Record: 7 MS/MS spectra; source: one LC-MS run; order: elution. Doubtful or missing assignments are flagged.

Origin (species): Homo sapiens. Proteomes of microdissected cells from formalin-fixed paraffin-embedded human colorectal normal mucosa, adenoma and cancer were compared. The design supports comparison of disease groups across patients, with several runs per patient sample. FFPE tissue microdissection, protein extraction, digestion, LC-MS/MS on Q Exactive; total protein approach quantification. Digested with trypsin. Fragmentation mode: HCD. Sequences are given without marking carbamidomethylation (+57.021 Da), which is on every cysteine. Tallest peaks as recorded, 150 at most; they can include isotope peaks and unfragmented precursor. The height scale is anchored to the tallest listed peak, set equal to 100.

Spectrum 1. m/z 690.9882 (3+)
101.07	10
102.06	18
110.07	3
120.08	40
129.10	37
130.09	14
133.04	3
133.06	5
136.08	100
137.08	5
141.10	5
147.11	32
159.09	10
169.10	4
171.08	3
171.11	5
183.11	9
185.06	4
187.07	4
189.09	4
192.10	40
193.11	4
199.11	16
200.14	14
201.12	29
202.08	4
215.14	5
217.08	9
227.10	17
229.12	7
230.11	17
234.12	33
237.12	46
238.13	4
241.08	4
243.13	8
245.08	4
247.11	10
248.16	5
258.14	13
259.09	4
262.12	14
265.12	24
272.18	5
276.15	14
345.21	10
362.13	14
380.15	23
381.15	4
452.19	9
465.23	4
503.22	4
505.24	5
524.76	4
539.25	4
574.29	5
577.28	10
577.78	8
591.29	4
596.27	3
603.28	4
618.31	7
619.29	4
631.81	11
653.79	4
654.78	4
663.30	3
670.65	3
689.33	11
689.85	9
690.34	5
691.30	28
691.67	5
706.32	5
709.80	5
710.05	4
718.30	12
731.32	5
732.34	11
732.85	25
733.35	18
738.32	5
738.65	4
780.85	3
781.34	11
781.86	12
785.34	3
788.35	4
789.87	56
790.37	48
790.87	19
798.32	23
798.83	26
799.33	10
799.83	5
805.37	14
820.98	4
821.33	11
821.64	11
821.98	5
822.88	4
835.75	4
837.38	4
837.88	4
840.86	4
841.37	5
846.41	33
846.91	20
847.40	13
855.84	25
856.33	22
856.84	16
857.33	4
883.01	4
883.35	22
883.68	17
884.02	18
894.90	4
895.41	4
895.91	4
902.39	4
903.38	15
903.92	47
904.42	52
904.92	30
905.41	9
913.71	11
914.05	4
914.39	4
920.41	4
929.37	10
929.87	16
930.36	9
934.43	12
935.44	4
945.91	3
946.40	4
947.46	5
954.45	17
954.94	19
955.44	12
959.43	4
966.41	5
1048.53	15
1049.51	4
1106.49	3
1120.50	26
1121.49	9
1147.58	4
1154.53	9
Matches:
1. YTDLNSN(deam)DVTGLRESEEK (prob. 95%)
2. YTDLN(deam)SNDVTGLRESEEK (prob. 5%)
The site of the modification is ambiguous.
Fragment ions, taking the likeliest candidate:
* 102.06 = immonium E
* 129.10 = y1-H2O
* 130.09 = y1-NH3
* 136.08 = immonium Y
* 137.08 = immonium Y iso1
* 147.11 = y1
* 171.11 = GL internal
* 183.11 = VT-H2O internal
* 189.09 = TD-CO internal
* 201.12 = VT internal
* 202.08 = NS internal
* 217.08 = TD internal
* 229.12 = DL internal
* 237.12 = a2
* 238.13 = a2 iso1
* 241.08 = EE-H2O internal
* 247.11 = b2-H2O
* 258.14 = y2-H2O
* 259.09 = EE internal
* 265.12 = b2
* 276.15 = y2
* 362.13 = b3-H2O
* 380.15 = b3
* 381.15 = b3 iso1
* 465.23 = y8-H2O^2+
* 524.76 = y9^2+
* 574.29 = y10^2+
* 631.81 = y11^2+
* 689.33 = y12^2+
* 732.85 = y13^2+
* 733.35 = y13^2+ iso1
* 780.85 = y14-H2O^2+
* 781.34 = y14-NH3^2+
* 781.86 = b14-NH3^2+
* 789.87 = y14^2+
* 790.37 = y14^2+ iso1
* 790.87 = y14^2+ iso2
* 846.41 = y15^2+
* 846.91 = y15^2+ iso1
* 894.90 = y16-H2O^2+
* 895.41 = y16-NH3^2+
* 895.91 = y16-NH3^2+ iso1
* 903.92 = y16^2+
* 904.42 = y16^2+ iso1
* 904.92 = y16^2+ iso2
* 947.46 = y8
* 954.45 = y17^2+
* 1048.53 = y9
* 1147.58 = y10

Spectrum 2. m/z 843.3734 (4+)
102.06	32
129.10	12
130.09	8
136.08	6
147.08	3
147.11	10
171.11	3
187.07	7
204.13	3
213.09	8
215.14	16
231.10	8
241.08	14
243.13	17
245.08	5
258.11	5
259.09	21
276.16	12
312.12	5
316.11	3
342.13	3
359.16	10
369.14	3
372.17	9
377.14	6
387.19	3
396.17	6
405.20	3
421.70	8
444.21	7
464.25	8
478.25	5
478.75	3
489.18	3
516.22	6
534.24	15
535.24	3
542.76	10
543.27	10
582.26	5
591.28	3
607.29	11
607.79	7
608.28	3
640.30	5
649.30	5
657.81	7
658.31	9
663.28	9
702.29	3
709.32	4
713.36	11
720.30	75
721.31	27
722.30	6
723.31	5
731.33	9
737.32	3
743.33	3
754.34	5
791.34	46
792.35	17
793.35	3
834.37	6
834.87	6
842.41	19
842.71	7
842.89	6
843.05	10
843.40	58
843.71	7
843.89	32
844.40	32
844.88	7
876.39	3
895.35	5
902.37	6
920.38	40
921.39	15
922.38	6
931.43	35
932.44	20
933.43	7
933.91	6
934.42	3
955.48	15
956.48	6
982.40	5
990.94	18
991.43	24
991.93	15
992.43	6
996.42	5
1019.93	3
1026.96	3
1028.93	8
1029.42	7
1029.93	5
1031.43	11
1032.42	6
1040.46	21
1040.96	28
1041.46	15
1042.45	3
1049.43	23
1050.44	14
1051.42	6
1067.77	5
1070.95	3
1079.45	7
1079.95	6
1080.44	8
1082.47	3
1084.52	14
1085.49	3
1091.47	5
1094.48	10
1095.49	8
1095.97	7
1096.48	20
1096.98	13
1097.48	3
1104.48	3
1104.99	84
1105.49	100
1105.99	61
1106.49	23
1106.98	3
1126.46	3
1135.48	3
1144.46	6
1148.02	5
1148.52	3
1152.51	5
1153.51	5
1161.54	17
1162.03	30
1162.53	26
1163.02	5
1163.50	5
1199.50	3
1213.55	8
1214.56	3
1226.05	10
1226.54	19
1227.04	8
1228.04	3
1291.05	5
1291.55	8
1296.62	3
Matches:
1. VAQREEELEETGN(deam)QHNDVEIEEAGEEEEK (prob. 50%)
2. VAQREEELEETGNQ(deam)HNDVEIEEAGEEEEK (prob. 30%)
3. VAQREEELEETGNQHN(deam)DVEIEEAGEEEEK (prob. 20%)
The site of the modification is ambiguous.
Fragment ions, taking the likeliest candidate:
* 102.06 = immonium E
* 129.10 = y1-H2O
* 130.09 = y1-NH3
* 147.11 = y1
* 171.11 = b2
* 187.07 = GE internal
* 213.09 = ET-H2O internal
* 215.14 = EL-CO internal
* 231.10 = ET internal
* 241.08 = EE-H2O internal
* 243.13 = EL internal
* 258.11 = EAG internal
* 259.09 = EE internal
* 276.16 = y2
* 316.11 = GEE internal
* 372.17 = EEL internal
* 387.19 = y3-H2O
* 396.17 = y7^2+
* 405.20 = y3
* 421.70 = b7^2+
* 478.25 = b8^2+
* 478.75 = b8^2+ iso1
* 516.22 = y9-H2O^2+
* 534.24 = y4
* 535.24 = y4 iso1
* 542.76 = b9^2+
* 543.27 = b9^2+ iso1
* 607.29 = b10^2+
* 607.79 = b10^2+ iso1
* 649.30 = b11-NH3^2+
* 657.81 = b11^2+
* 658.31 = b11^2+ iso1
* 663.28 = y5
* 702.29 = y6-H2O
* 713.36 = b6
* 720.30 = y6
* 721.31 = y6 iso1
* 722.30 = y6 iso2
* 723.31 = y6 iso3
* 791.34 = y7
* 792.35 = y7 iso1
* 793.35 = y7 iso2
* 876.39 = b15^2+
* 902.37 = y8-H2O
* 920.38 = y8
* 921.39 = y8 iso1
* 922.38 = y8 iso2
* 933.43 = b16^2+
* 933.91 = y16-H2O^2+
* 955.48 = b8
* 982.40 = b17-NH3^2+
* 990.94 = b17^2+
* 991.43 = b17^2+ iso1
* 991.93 = b17^2+ iso2
* 992.43 = b17^2+ iso3
* 1019.93 = y18-H2O^2+
* 1028.93 = y18^2+
* 1031.43 = y9-H2O
* 1032.42 = y9-H2O iso1
* 1040.46 = b18^2+
* 1040.96 = b18^2+ iso1
* 1041.46 = b18^2+ iso2
* 1049.43 = y9
* 1050.44 = y9 iso1
* 1070.95 = y19-NH3^2+
* 1079.45 = y19^2+
* 1079.95 = y19^2+ iso1
* 1080.44 = y19^2+ iso2
* 1084.52 = b9
* 1095.97 = b19-H2O^2+
* 1096.48 = b19-NH3^2+
* 1096.98 = b19-NH3^2+ iso1
* 1097.48 = b19-NH3^2+ iso2
* 1104.99 = b19^2+
* 1105.49 = b19^2+ iso1
* 1105.99 = b19^2+ iso2
* 1106.49 = b19^2+ iso3
* 1135.48 = y20-NH3^2+
* 1152.51 = b20-H2O^2+
* 1161.54 = b20^2+
* 1162.03 = b20^2+ iso1
* 1162.53 = b20^2+ iso2
* 1163.02 = b20^2+ iso3
* 1199.50 = y21-H2O^2+
* 1213.55 = b10
* 1214.56 = b10 iso1
* 1226.05 = b21^2+
* 1296.62 = b11-H2O

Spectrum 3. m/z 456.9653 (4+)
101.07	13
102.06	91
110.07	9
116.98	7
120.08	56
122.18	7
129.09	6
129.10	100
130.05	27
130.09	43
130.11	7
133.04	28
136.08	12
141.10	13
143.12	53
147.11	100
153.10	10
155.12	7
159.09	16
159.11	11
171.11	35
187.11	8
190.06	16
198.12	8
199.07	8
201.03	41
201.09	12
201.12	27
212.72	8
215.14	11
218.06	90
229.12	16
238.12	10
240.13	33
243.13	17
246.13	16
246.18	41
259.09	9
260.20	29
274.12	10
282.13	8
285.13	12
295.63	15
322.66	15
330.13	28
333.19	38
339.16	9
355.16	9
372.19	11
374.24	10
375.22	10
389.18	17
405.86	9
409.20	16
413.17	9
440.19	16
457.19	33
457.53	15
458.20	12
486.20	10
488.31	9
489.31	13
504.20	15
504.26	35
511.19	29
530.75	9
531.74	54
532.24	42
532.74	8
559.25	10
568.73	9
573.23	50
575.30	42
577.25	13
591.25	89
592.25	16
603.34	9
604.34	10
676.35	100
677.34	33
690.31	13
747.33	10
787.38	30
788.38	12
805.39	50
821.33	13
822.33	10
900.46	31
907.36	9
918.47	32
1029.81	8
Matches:
1. KMEDSVGCLETAEEVK (prob. 99%)
Fragment ions:
* 102.06 = immonium E
* 129.10 = y1-H2O
* 130.09 = y1-NH3
* 130.11 = y1-H2O iso1
* 133.04 = immonium C(cam)
* 147.11 = y1
* 246.18 = y2
* 330.13 = AEE internal
* 375.22 = y3
* 389.18 = b3
* 486.20 = b4-H2O
* 504.20 = b4
* 504.26 = y4
* 530.75 = y9-H2O^2+
* 559.25 = y10-H2O^2+
* 573.23 = b5-H2O
* 575.30 = y5
* 591.25 = b5
* 676.35 = y6
* 690.31 = b6
* 747.33 = b7
* 787.38 = y7-H2O
* 788.38 = y7-H2O iso1
* 805.39 = y7
* 900.46 = y8-H2O
* 907.36 = b8
* 918.47 = y8

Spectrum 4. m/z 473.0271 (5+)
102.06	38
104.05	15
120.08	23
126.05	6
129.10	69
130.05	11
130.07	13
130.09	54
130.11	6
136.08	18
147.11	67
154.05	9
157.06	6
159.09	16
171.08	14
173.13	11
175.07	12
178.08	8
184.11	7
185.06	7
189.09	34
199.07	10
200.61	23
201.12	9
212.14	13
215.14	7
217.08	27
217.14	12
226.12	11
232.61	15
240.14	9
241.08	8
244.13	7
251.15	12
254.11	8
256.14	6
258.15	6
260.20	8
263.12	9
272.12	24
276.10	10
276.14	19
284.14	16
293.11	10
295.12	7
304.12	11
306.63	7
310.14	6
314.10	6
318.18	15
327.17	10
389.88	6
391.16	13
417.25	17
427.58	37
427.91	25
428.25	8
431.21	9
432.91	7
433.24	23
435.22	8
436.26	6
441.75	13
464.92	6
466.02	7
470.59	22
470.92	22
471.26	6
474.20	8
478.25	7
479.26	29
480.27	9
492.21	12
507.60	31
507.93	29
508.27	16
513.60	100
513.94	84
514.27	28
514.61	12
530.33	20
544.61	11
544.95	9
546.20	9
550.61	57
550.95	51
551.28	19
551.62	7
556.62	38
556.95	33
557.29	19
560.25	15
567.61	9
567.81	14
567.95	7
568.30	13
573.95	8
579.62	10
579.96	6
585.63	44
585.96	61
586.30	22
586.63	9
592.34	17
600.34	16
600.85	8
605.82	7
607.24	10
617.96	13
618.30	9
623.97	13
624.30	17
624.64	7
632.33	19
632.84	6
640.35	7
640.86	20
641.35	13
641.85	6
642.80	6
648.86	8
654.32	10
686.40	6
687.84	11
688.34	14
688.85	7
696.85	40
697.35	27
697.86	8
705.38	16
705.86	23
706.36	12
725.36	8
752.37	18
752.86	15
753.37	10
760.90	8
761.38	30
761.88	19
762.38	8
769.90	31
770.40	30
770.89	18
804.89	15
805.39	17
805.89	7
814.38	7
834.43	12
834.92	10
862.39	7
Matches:
1. M(ox)KDTDSEEEIREAFRVFDK (prob. 99%)
Fragment ions:
* 102.06 = immonium E
* 104.05 = immonium M
* 120.08 = immonium F
* 129.10 = y1-H2O
* 130.09 = y1-NH3
* 147.11 = y1
* 212.14 = b2-CH4SO
* 244.13 = y2-H2O
* 276.14 = b2
* 295.12 = b5-H2O^2+
* 304.12 = b5^2+
* 327.17 = b3-CH4SO
* 389.88 = y9^3+
* 391.16 = b3
* 427.58 = y10^3+
* 427.91 = y10^3+ iso1
* 441.75 = y7^2+
* 470.59 = y11^3+
* 470.92 = y11^3+ iso1
* 471.26 = y11^3+ iso2
* 492.21 = b4
* 513.60 = y12^3+
* 513.94 = y12^3+ iso1
* 514.27 = y12^3+ iso2
* 514.61 = y12^3+ iso3
* 556.62 = y13^3+
* 556.95 = y13^3+ iso1
* 557.29 = y13^3+ iso2
* 585.63 = y14^3+
* 585.96 = y14^3+ iso1
* 586.30 = y14^3+ iso2
* 586.63 = y14^3+ iso3
* 607.24 = b5
* 623.97 = y15^3+
* 624.30 = y15^3+ iso1
* 624.64 = y15^3+ iso2
* 640.86 = y10^2+
* 705.38 = y11^2+
* 760.90 = y12-H2O^2+
* 761.38 = y12-NH3^2+
* 761.88 = y12-NH3^2+ iso1
* 762.38 = y12-NH3^2+ iso2
* 769.90 = y12^2+
* 770.40 = y12^2+ iso1
* 834.43 = y13^2+
* 834.92 = y13^2+ iso1

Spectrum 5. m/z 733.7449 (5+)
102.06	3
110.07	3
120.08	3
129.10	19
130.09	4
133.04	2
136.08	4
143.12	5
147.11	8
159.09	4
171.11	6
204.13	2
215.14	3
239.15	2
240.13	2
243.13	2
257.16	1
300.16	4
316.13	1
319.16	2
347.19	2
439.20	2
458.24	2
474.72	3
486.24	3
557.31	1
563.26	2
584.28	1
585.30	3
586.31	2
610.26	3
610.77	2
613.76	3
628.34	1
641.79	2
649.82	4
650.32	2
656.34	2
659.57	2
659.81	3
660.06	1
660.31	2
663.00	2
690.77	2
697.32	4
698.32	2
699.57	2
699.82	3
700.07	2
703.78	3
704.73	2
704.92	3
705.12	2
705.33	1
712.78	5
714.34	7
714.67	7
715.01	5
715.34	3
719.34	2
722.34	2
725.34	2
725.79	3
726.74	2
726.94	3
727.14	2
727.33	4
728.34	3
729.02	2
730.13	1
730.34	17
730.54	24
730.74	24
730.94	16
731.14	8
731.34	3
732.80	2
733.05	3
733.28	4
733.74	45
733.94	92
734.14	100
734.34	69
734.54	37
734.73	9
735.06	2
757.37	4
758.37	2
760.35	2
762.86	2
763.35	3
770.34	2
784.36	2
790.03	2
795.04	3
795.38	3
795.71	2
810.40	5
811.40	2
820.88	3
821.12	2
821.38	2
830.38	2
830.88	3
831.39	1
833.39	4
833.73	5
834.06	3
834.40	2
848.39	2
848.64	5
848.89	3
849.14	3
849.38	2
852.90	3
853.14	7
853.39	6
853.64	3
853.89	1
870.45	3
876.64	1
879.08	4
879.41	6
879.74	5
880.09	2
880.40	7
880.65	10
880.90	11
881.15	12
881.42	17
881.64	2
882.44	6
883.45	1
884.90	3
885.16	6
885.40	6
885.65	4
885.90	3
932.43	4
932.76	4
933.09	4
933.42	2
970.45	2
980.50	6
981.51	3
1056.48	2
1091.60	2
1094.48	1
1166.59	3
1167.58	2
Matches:
1. KQELEEICHDLEARVEEEEERCQHLQAEK (prob. 90%)
Fragment ions:
* 102.06 = immonium E
* 110.07 = immonium H
* 120.08 = b2-H2O^2+
* 129.10 = y1-H2O
* 130.09 = y1-NH3
* 133.04 = immonium C(cam)
* 147.11 = y1
* 239.15 = b2-H2O
* 240.13 = b2-NH3
* 257.16 = b2
* 347.19 = y3
* 584.28 = b9^2+
* 585.30 = y9^2+
* 628.34 = b5
* 641.79 = b10^2+
* 649.82 = y10^2+
* 650.32 = y10^2+ iso1
* 705.33 = y11-H2O^2+
* 714.34 = y11^2+
* 730.13 = precursor-H2O^5+
* 730.34 = precursor-NH3^5+
* 730.54 = precursor-NH3^5+ iso1
* 730.74 = precursor-NH3^5+ iso2
* 730.94 = precursor-NH3^5+ iso3
* 757.37 = b6
* 758.37 = b6 iso1
* 762.86 = b12^2+
* 763.35 = b12^2+ iso1
* 770.34 = y12-NH3^2+
* 795.04 = y19^3+
* 795.38 = y19^3+ iso1
* 833.39 = y20^3+
* 833.73 = y20^3+ iso1
* 834.06 = y20^3+ iso2
* 834.40 = y20^3+ iso3
* 870.45 = b7
* 879.08 = y21^3+
* 879.41 = y21^3+ iso1
* 879.74 = y21^3+ iso2
* 932.43 = y22^3+
* 932.76 = y22^3+ iso1
* 933.09 = y22^3+ iso2
* 933.42 = y22^3+ iso3

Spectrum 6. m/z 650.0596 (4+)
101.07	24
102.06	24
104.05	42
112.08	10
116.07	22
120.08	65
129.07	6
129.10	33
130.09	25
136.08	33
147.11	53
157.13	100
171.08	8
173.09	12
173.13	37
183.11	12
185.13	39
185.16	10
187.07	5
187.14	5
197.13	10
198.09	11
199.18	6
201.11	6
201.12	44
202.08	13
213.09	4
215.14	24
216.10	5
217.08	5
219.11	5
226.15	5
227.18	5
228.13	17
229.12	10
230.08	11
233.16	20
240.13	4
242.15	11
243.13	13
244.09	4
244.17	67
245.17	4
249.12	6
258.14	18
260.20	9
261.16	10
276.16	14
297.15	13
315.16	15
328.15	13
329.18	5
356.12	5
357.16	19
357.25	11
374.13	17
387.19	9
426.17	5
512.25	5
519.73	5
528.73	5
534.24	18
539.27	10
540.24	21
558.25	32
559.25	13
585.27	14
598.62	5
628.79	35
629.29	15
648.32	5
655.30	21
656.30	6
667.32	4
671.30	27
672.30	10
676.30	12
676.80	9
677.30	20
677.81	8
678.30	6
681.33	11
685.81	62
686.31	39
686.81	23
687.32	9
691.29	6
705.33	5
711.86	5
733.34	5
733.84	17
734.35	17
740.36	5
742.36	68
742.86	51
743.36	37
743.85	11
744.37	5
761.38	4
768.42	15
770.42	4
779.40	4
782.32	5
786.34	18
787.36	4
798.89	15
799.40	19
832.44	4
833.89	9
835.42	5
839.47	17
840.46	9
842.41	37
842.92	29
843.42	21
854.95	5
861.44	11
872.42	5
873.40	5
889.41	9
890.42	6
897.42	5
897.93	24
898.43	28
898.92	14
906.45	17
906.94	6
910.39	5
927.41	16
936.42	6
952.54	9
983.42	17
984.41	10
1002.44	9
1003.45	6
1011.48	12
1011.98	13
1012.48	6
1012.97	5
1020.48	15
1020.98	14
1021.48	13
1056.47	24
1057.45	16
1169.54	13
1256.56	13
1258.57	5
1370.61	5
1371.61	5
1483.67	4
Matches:
1. ALGSNDPMQSILNSLEQQHEEEK (prob. 99%)
Fragment ions:
* 101.07 = immonium Q
* 102.06 = immonium E
* 104.05 = immonium M
* 129.10 = y1-H2O
* 130.09 = y1-NH3
* 147.11 = y1
* 157.13 = a2
* 173.13 = SI-CO internal
* 183.11 = SI-H2O internal
* 185.13 = b2
* 198.09 = QS-H2O internal
* 199.18 = IL-CO internal
* 201.12 = SI internal
* 202.08 = SN internal
* 213.09 = DP internal
* 215.14 = LE-CO internal
* 216.10 = QS internal
* 227.18 = IL internal
* 228.13 = LN internal
* 230.08 = ND internal
* 242.15 = b3
* 243.13 = LE internal
* 258.14 = y2-H2O
* 276.16 = y2
* 297.15 = LNS-H2O internal
* 315.16 = LNS internal
* 329.18 = b4
* 357.16 = PMQ internal
* 374.13 = GSND internal
* 387.19 = y3-H2O
* 519.73 = y8-H2O^2+
* 528.73 = y8^2+
* 534.24 = y4
* 540.24 = b6-H2O
* 558.25 = b6
* 559.25 = b6 iso1
* 585.27 = y9^2+
* 628.79 = y10^2+
* 629.29 = y10^2+ iso1
* 655.30 = b7
* 671.30 = y5
* 677.30 = y11-NH3^2+
* 685.81 = y11^2+
* 686.31 = y11^2+ iso1
* 686.81 = y11^2+ iso2
* 687.32 = y11^2+ iso3
* 733.34 = y12-H2O^2+
* 733.84 = y12-NH3^2+
* 742.36 = y12^2+
* 742.86 = y12^2+ iso1
* 743.36 = y12^2+ iso2
* 743.85 = y12^2+ iso3
* 782.32 = y6-NH3
* 786.34 = b8
* 798.89 = y13^2+
* 799.40 = y13^2+ iso1
* 833.89 = y14-NH3^2+
* 842.41 = y14^2+
* 842.92 = y14^2+ iso1
* 843.42 = y14^2+ iso2
* 897.93 = y15-NH3^2+
* 898.43 = y15-NH3^2+ iso1
* 906.45 = y15^2+
* 910.39 = y7-NH3
* 927.41 = y7
* 983.42 = b10-H2O
* 984.41 = b10-NH3
* 1011.48 = y17-H2O^2+
* 1011.98 = y17-H2O^2+ iso1
* 1012.48 = y17-H2O^2+ iso2
* 1020.48 = y17^2+
* 1020.98 = y17^2+ iso1
* 1021.48 = y17^2+ iso2
* 1056.47 = y8
* 1169.54 = y9
* 1256.56 = y10
* 1370.61 = y11
* 1371.61 = y11 iso1

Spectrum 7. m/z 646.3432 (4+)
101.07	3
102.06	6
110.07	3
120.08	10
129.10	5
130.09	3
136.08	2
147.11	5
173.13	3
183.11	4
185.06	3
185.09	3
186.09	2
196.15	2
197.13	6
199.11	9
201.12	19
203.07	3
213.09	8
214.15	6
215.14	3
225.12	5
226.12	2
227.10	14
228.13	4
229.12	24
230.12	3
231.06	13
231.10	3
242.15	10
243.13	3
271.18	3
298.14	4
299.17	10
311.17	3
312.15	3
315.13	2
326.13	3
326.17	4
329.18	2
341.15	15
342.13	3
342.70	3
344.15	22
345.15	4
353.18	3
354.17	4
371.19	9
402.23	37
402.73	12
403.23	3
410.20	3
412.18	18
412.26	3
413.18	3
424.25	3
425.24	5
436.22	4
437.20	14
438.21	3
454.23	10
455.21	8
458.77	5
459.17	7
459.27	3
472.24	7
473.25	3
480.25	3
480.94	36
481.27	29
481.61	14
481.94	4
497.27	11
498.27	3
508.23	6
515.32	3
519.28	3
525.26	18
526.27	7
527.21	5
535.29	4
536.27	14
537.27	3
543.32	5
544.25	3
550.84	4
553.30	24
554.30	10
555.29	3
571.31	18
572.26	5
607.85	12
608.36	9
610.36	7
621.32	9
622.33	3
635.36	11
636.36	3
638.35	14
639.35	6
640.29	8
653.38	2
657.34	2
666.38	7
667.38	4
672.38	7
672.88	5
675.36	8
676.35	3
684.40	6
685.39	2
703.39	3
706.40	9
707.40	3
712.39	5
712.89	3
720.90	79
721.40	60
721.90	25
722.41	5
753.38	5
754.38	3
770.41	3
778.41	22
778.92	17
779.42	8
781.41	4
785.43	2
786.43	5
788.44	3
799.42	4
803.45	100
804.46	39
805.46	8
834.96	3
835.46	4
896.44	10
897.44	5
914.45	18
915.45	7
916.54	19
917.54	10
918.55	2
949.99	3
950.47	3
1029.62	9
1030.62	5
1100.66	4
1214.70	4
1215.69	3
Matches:
1. QLETVLDDLDPENALLPAGFRQK (prob. 99%)
Fragment ions:
* 101.07 = a1
* 102.06 = immonium E
* 120.08 = immonium F
* 129.10 = y1-H2O
* 130.09 = y1-NH3
* 147.11 = y1
* 173.13 = TV-CO internal
* 183.11 = TV-H2O internal
* 185.09 = DP-CO internal
* 186.09 = NA internal
* 199.11 = PE-CO internal
* 201.12 = TV internal
* 203.07 = DD-CO internal
* 213.09 = DP internal
* 214.15 = a2
* 215.14 = LE-CO internal
* 225.12 = b2-NH3
* 226.12 = PAG internal
* 227.10 = PE internal
* 229.12 = LD internal
* 230.12 = LD internal iso1
* 231.06 = DD internal
* 231.10 = ET internal
* 242.15 = b2
* 243.13 = LE internal
* 299.17 = NAL internal
* 315.13 = ENA internal
* 326.17 = LDP internal
* 341.15 = PEN internal
* 344.15 = LDD internal
* 345.15 = LDD internal iso1
* 353.18 = b3-H2O
* 354.17 = b3-NH3
* 371.19 = b3
* 402.23 = y7^2+
* 402.73 = y7^2+ iso1
* 403.23 = y7^2+ iso2
* 412.18 = PENA internal
* 412.26 = NALL internal
* 454.23 = b4-H2O
* 455.21 = b4-NH3
* 458.77 = y8^2+
* 459.17 = DDLD internal
* 459.27 = y8^2+ iso1
* 472.24 = b4
* 473.25 = b4 iso1
* 480.94 = y13^3+
* 481.27 = y13^3+ iso1
* 481.61 = y13^3+ iso2
* 481.94 = y13^3+ iso3
* 515.32 = y9^2+
* 519.28 = y14^3+
* 525.26 = PENAL internal
* 526.27 = PENAL internal iso1
* 543.32 = a5
* 550.84 = y10^2+
* 553.30 = b5-H2O
* 554.30 = b5-H2O iso1
* 571.31 = b5
* 607.85 = y11^2+
* 608.36 = y11^2+ iso1
* 635.36 = y5
* 636.36 = y5 iso1
* 638.35 = PENALL internal
* 639.35 = PENALL internal iso1
* 666.38 = b6-H2O
* 672.38 = y12^2+
* 672.88 = y12^2+ iso1
* 684.40 = b6
* 706.40 = y6
* 707.40 = y6 iso1
* 712.39 = y13-NH3^2+
* 712.89 = y13-NH3^2+ iso1
* 720.90 = y13^2+
* 721.40 = y13^2+ iso1
* 721.90 = y13^2+ iso2
* 722.41 = y13^2+ iso3
* 778.41 = y14^2+
* 778.92 = y14^2+ iso1
* 779.42 = y14^2+ iso2
* 781.41 = b7-H2O
* 786.43 = y7-NH3
* 799.42 = b7
* 803.45 = y7
* 804.46 = y7 iso1
* 805.46 = y7 iso2
* 834.96 = y15^2+
* 835.46 = y15^2+ iso1
* 896.44 = b8-H2O
* 897.44 = b8-H2O iso1
* 914.45 = b8
* 915.45 = b8 iso1
* 916.54 = y8
* 917.54 = y8 iso1
* 918.55 = y8 iso2
* 1029.62 = y9
* 1030.62 = y9 iso1
* 1100.66 = y10
* 1214.70 = y11